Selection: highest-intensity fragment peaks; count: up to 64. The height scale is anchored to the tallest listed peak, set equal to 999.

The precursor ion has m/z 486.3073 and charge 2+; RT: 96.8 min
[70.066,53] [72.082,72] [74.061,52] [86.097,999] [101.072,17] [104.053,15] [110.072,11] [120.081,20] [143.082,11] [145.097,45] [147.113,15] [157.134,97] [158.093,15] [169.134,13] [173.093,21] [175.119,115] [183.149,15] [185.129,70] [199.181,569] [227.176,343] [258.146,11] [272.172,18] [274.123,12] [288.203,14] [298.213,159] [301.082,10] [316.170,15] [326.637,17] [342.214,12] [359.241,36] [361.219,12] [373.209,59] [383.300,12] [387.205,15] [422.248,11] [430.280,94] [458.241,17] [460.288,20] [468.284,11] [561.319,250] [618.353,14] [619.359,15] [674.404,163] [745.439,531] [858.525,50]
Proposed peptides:
- LLAIMAALR | 80%
- LIAIMAALR | 20%
Leucine and isoleucine cannot be told apart here.
Measured neutral mass: 970.600 Da
Fragment ions (best match):
  175.119 y1
  288.203 y2
  359.241 y3
  430.280 y4
  561.319 y5
  674.404 y6
  745.439 y7
  858.525 y8
  227.176 b2
  298.213 b3
  158.093 y1-NH3
  342.214 y3-NH3
  199.181 a2
  143.082 int AA
  157.134 int LA-CO
  185.129 int LA
  274.123 int MAA
  316.170 int AIM
  387.205 int AIMA
  86.097 Imm-L/I
  104.053 Imm-M

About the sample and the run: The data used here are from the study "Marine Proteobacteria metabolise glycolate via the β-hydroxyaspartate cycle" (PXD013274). This sample is of Paracoccus denitrificans PD1222 origin. Experimental condition: strain: PD1222; material: cells; time: mid-exponential phase; extract: SDS lysate, tryptic peptides (SP3). The proteins were cleaved with trypsin. Spectrometer: Q Exactive.